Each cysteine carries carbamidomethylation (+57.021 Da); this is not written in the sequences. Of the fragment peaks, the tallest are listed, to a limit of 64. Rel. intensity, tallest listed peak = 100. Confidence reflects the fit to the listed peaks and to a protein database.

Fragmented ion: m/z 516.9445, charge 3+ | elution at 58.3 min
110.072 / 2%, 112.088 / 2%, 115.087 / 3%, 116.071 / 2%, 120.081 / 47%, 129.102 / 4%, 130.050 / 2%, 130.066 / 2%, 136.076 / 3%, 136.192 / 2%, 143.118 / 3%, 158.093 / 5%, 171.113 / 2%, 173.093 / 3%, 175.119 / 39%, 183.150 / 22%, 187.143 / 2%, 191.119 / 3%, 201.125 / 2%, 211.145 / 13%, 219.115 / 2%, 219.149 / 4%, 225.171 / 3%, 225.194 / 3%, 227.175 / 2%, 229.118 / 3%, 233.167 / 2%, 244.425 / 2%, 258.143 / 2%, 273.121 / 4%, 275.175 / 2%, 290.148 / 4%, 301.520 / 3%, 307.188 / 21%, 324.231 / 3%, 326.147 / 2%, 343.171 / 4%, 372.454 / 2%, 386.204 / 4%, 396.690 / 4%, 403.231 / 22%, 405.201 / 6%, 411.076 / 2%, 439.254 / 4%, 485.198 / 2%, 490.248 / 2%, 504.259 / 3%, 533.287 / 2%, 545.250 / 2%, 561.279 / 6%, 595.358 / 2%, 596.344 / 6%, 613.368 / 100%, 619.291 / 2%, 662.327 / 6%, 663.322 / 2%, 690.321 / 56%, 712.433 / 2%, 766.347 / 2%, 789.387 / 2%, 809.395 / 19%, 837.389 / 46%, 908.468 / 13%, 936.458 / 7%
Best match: ADRFAEFVPLLDR
Estimated confidence: secure
Next best: -
Elemental formula: C71H109N19O20
Precursor mass error: +1.3 ppm
Cleavages seen: 8 of 12
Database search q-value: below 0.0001
Neutral mass: 1547.812 Da
Order taken from the database: A1-R3, F4-A5, P9-L10
Fragment matches: 613.368: y5; 690.321: b6; 120.081: immonium F; 837.389: b7; 175.119: y1; 183.150: int PL-28; 403.231: y3; 307.188: y5^2; 809.395: a7; 908.468: a8; 211.145: int PL; 936.458: b8; 662.327: a6; 596.344: y5-17; 561.279: b5; 158.093: y1-17; 343.171: b3; 273.121: y2-17; 439.254: int PLLD; 386.204: y3-17; 290.148: y2; 229.118: int LD; 504.259: int RFAE; 191.119: int FA-28; 324.231: int PLL; 326.147: b3-17; 595.358: y5-18; 201.125: int LD-28; 712.433: y6; 219.115: int FA; 227.175: int LL; 533.287: a5; 112.088: immonium R-17

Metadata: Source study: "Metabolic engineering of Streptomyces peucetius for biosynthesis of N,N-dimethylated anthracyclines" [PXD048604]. The biological source of the sample is Streptomyces peucetius subsp. caesius. Protein cleavage by trypsin. Note that the data were acquired on Q Exactive HF with HCD fragmentation.